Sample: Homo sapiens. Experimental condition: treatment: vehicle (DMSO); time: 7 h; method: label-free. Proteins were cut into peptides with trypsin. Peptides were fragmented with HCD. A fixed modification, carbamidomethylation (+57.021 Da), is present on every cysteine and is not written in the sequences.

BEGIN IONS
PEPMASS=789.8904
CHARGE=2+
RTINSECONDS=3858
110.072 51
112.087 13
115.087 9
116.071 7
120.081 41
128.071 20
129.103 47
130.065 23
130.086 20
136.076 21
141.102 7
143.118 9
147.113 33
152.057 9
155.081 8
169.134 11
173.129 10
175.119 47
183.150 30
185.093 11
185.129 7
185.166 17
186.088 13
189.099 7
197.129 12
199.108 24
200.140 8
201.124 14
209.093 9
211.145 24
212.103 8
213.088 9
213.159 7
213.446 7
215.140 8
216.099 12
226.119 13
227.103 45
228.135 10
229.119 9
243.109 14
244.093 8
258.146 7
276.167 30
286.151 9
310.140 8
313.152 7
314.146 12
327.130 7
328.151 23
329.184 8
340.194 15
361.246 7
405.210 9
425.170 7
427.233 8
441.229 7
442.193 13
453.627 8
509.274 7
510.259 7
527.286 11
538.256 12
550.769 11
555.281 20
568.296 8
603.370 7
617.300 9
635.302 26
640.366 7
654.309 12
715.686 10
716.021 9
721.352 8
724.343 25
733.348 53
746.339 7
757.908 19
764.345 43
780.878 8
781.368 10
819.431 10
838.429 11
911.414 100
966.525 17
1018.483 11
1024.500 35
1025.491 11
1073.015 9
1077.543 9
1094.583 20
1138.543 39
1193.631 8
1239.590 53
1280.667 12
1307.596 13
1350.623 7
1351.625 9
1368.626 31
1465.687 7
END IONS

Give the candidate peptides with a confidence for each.
LPETNLFETEETR
Estimated confidence: 90%

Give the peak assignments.
imm. R-NH3 at 112.09; imm. F at 120.08; y1 at 175.12; a2 at 183.15; int(PE-CO) at 199.11; int(NL-CO) at 200.14; int(PE-H2O) at 209.09; b2 at 211.15; int(TN) at 216.10; int(PE) at 227.10; int(NL) at 228.14; y2 at 276.17; int(PET-H2O) at 310.14; int(PET) at 328.15; int(TNL) at 329.18; y3 at 405.21; int(PETN) at 442.19; a5 at 527.29; b5-NH3 at 538.26; b5 at 555.28; y5 at 635.30; y12-H2O^2 at 724.34; y12^2 at 733.35; y6-H2O at 746.34; y6 at 764.35; precursor-H2O^2 at 780.88; precursor-NH3^2 at 781.37; y7 at 911.41; y8 at 1024.50; y9 at 1138.54; y10 at 1239.59; y11-H2O at 1350.62; y11-H2O 13C at 1351.63; y11 at 1368.63; y12 at 1465.69

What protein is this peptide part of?
Lysine--tRNA ligase (KARS1, Q15046), residues 408 to 420.

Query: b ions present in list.
b2 and b5.